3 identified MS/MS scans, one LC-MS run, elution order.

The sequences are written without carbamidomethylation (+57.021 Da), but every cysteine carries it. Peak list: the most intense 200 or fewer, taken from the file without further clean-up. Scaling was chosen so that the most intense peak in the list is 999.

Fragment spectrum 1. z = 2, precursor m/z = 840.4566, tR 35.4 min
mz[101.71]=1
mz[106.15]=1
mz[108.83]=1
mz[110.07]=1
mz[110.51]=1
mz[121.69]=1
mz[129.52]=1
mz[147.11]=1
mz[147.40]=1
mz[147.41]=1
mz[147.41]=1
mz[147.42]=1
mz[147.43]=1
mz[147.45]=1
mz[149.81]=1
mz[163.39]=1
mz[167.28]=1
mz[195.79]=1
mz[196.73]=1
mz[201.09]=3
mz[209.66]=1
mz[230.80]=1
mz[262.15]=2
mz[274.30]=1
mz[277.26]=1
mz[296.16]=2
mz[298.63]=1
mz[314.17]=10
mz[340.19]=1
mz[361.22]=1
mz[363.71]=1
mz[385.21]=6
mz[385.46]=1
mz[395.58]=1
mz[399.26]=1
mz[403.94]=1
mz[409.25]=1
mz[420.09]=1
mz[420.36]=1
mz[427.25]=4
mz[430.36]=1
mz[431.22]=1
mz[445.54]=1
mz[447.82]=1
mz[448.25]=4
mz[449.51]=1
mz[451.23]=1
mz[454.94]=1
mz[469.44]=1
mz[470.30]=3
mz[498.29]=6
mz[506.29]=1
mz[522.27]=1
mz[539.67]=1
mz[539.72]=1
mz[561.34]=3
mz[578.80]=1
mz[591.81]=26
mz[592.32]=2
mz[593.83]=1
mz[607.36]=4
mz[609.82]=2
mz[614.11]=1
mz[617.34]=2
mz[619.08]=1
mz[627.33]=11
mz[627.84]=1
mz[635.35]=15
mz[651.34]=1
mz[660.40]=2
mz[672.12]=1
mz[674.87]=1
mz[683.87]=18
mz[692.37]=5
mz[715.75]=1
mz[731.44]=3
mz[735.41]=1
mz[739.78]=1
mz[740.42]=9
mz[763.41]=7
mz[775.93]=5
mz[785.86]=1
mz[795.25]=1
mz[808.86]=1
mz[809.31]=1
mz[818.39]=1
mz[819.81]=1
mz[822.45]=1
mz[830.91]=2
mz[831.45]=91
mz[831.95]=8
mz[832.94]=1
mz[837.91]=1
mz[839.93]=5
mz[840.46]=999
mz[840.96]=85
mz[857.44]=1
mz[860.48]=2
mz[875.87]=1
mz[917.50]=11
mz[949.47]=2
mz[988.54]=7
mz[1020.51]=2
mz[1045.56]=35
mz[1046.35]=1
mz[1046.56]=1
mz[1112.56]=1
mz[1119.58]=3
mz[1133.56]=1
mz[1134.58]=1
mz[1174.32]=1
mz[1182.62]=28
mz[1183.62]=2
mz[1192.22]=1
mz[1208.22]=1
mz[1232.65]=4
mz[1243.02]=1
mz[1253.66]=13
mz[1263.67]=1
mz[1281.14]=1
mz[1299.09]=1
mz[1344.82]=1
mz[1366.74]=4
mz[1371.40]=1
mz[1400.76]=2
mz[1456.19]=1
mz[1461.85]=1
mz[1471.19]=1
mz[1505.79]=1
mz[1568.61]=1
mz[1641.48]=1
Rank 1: EAILAHGAGEAVLSVSR
ID confidence: very strong, 99%
Runners-up: none
Elemental formula: C72H122N22O24 | Calculated monoisotopic mass: 1678.9002 Da | Order not fixed by the main ion series: none
Ion assignments: Imm-H (110.07), b2 (201.09), y2 (262.15), b3-H2O (296.16), b3 (314.17), y3 (361.22), a4 (399.26), b4-H2O (409.25), b4 (427.25), y4-NH3 (431.22), y4 (448.25), a5 (470.30), b5 (498.29), y5 (561.34), y12(2+) (591.81), y12(2+) 13C (592.32), a6 (607.36), b6-H2O (617.34), y13(2+) (627.33), y13(2+) 13C (627.84), b6 (635.35), b14-H2O(2+) (651.34), y6 (660.40), y14-H2O(2+) (674.87), y14(2+) (683.87), b7 (692.37), y7 (731.44), y15(2+) (740.42), b8 (763.41), y16(2+) (775.93), precursor-H2O(2+) (831.45), precursor-H2O(2+) 13C (831.95), precursor(2+) (840.46), precursor(2+) 13C (840.96), y8 (860.48), y9 (917.50), b10 (949.47), y10 (988.54), b11 (1020.51), y11 (1045.56), y11 13C (1046.56), b12 (1119.58), y12 (1182.62), y12 13C (1183.62), b13 (1232.65), y13 (1253.66), y14 (1366.74), b15-H2O (1400.76), b16 (1505.79)

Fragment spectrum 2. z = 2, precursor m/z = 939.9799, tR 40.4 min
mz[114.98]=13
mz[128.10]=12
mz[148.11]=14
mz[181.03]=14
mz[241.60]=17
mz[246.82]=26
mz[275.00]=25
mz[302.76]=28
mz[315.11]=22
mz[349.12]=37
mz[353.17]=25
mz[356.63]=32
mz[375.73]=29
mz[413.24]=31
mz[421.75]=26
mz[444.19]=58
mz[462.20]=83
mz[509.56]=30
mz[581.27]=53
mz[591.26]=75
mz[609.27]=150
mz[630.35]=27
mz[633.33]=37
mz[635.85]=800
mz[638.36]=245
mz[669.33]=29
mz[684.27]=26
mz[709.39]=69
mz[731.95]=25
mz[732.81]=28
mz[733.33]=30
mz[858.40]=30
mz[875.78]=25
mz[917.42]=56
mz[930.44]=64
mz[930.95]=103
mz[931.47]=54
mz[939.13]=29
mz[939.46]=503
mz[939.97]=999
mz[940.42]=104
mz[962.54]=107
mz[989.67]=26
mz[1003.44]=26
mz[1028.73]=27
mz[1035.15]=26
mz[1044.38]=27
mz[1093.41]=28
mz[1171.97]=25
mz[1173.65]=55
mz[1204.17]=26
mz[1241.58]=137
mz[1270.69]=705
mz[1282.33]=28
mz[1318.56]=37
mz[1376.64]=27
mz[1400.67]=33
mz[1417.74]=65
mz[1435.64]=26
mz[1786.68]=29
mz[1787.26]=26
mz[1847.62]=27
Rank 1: SCTLFPPNPNLPPPATR
ID confidence: strong, 90%
Runners-up: none
Elemental formula: C84H131N23O24S | Calculated monoisotopic mass: 1877.9458 Da | Order not fixed by the main ion series: S1-T3, P7-N8, P9-L11, P12-R17
Ion assignments: b3 (349.12), b4-H2O (444.19), b4 (462.20), a5 (581.27), b5-H2O (591.26), b5 (609.27), y12(2+) (635.85), y6 (638.36), y13(2+) (709.39), b8 (917.42), precursor-NH3(2+) (931.47), y9 (962.54), y11 (1173.65), b11 (1241.58), y12 (1270.69), y13 (1417.74)

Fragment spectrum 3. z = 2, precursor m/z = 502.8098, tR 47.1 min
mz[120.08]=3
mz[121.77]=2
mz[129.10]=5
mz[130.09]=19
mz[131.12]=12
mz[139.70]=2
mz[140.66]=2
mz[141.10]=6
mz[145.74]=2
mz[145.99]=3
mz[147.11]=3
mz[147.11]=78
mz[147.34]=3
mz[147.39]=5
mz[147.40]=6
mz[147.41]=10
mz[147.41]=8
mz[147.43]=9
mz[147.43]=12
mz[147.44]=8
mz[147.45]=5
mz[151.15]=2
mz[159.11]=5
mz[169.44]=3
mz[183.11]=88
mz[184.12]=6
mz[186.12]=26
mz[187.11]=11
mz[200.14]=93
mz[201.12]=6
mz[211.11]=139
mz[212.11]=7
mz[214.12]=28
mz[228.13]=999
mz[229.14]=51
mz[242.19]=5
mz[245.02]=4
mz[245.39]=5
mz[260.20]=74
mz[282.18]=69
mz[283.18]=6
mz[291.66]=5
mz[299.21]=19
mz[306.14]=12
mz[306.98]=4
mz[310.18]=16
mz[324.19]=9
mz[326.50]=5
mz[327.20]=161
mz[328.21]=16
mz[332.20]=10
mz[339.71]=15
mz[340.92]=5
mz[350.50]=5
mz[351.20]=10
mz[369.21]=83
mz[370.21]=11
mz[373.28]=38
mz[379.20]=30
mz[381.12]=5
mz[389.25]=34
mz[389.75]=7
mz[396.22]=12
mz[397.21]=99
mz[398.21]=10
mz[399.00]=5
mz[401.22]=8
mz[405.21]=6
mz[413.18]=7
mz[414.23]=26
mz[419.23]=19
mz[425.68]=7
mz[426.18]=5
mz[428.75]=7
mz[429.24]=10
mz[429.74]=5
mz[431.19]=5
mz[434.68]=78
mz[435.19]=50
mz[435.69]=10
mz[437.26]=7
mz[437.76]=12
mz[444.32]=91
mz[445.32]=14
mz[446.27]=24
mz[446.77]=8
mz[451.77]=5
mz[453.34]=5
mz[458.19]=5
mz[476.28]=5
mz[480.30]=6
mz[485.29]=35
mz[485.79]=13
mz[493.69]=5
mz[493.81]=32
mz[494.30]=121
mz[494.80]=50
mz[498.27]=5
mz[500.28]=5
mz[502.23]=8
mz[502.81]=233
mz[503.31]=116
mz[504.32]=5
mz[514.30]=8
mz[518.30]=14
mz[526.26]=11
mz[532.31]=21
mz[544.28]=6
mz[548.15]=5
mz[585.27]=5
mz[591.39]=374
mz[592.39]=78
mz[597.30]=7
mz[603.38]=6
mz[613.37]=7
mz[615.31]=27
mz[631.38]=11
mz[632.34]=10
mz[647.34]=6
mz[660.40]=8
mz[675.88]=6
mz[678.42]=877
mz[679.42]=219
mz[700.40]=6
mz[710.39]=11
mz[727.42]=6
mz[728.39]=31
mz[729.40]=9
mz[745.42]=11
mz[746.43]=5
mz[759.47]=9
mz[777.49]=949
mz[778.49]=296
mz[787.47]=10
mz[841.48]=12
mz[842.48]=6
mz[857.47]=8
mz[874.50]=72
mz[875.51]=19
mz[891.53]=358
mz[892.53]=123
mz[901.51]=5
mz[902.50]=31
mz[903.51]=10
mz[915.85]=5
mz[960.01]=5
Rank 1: LNVSFALLK
ID confidence: very strong, 99%
Runners-up: none
Elemental formula: C48H81N11O12 | Calculated monoisotopic mass: 1003.6066 Da | Order not fixed by the main ion series: none
Ion assignments: Imm-F (120.08), y1-H2O (129.10), y1-NH3 (130.09), y1 (147.11), int. VS-CO (159.11), int. NV-CO (186.12), int. VS (187.11), a2 (200.14), b2-NH3 (211.11), b2-NH3 13C (212.11), int. NV (214.12), b2 (228.13), b2 13C (229.14), y2-H2O (242.19), y2 (260.20), a3 (299.21), int. SFA (306.14), b3-NH3 (310.18), b3 (327.20), b3 13C (328.21), int. FAL (332.20), y6(2+) (339.71), y3 (373.28), y7(2+) (389.25), y7(2+) 13C (389.75), b4-H2O (396.22), b4-NH3 (397.21), b4-NH3 13C (398.21), int. VSFA (405.21), b4 (414.23), int. SFAL (419.23), y8-H2O(2+) (437.26), y8-NH3(2+) (437.76), y4 (444.32), y4 13C (445.32), y8(2+) (446.27), y8(2+) 13C (446.77), precursor-H2O(2+) (493.81), precursor-NH3(2+) (494.30), precursor-NH3(2+) 13C (494.80), precursor(2+) (502.81), precursor(2+) 13C (503.31), b5-NH3 (544.28), y5 (591.39), y5 13C (592.39), b6-NH3 (615.31), b6 (632.34), y6-H2O (660.40), y6 (678.42), y6 13C (679.42), b7-H2O (727.42), b7-NH3 (728.39), b7-NH3 13C (729.40), b7 (745.42), b7 13C (746.43), y7-H2O (759.47), y7 (777.49), y7 13C (778.49), b8-NH3 (841.48), b8-NH3 13C (842.48), y8-NH3 (874.50), y8-NH3 13C (875.51), y8 (891.53), y8 13C (892.53)

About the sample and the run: Recorded for this sample: run type: standard. Frag. method: HCD. The sample consists of synthetic peptides.